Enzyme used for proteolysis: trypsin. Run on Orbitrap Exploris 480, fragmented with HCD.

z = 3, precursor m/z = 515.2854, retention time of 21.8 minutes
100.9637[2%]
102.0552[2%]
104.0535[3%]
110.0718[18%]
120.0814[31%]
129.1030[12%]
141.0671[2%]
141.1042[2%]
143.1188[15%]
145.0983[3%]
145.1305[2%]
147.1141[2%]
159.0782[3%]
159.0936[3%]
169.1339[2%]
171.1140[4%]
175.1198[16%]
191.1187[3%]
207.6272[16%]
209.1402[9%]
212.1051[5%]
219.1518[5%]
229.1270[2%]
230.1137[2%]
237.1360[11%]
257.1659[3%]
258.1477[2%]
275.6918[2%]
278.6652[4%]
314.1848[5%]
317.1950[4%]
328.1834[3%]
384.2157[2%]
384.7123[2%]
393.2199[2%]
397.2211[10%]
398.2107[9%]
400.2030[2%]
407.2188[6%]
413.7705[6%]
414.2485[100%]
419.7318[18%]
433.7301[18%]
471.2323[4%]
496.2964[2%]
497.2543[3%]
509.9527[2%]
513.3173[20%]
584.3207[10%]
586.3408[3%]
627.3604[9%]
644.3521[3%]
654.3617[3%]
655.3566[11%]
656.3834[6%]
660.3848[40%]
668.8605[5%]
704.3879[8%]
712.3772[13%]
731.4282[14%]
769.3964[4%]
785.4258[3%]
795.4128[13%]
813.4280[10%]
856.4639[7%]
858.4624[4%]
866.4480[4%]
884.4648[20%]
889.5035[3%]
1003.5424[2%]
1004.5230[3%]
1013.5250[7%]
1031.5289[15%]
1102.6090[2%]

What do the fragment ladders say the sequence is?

A precursor at m/z 515.2854 with charge 3+ means a neutral mass of 1542.834 Da.

y ladder, starting at 19.018 for water plus a proton, read from the C-terminus:
y1 175.1198: +156.1020 = R
y3 317.1950: +142.0752 = possibly A + A
y4 414.2485: +97.0535 = P
y5 513.3173: +99.0688 = V
y6 660.3848: +147.0675 = F
y7 731.4282: +71.0434 = A
y9 889.5035: +158.0753 = a gap that could be A + S, or G + T
MH+ - last y ion: 654.34 = a gap, not read here

b ladder, read from the N-terminal end, beginning with a proton (1.007):
b? 471.2323: +470.2250 = a gap, not read here
b? 584.3207: +113.0884 = L/I
b? 655.3566: +71.0359 = A
b? 712.3772: +57.0206 = G
b? 813.4280: +101.0508 = T
b? 884.4648: +71.0368 = A
b? 1031.5289: +147.0641 = F

Together the steps give (470.2250 Da)LAGTAFVP(142.0752 Da)R, with each open stretch written as its mass. Mass does not tell L from I, so L stands for either.

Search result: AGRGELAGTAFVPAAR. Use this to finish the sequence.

470.2250: AGRGE, 470.224 by calculation
142.0752: AA, 142.074 by calculation
Its calculated mass is 1542.827 Da, and the precursor gives 1542.834.

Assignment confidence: 0.99
Peak labels: 102.06: imm(E), 120.08: imm(F), 141.07: GT-18 internal, 159.08: GT internal, 175.12: y1, 207.63: y4^2+, 212.11: AGT-18 internal, 229.13: y2-17, 230.11: AGT internal, 257.17: y5^2+, 317.20: y3, 328.18: b7^2+, 397.22: y4-17, 398.21: b9-18^2+, 407.22: b9^2+, 414.25: y4, 433.73: b10-18^2+, 471.23: b5, 496.30: y5-17, 513.32: y5, 584.32: b6, 627.36: a7, 655.36: b7, 660.38: y6, 712.38: b8, 731.43: y7, 785.43: a9, 795.41: b9-18, 813.43: b9, 856.46: a10, 866.45: b10-18, 884.46: b10, 889.50: y9, 1003.54: a11, 1013.53: b11-18, 1031.53: b11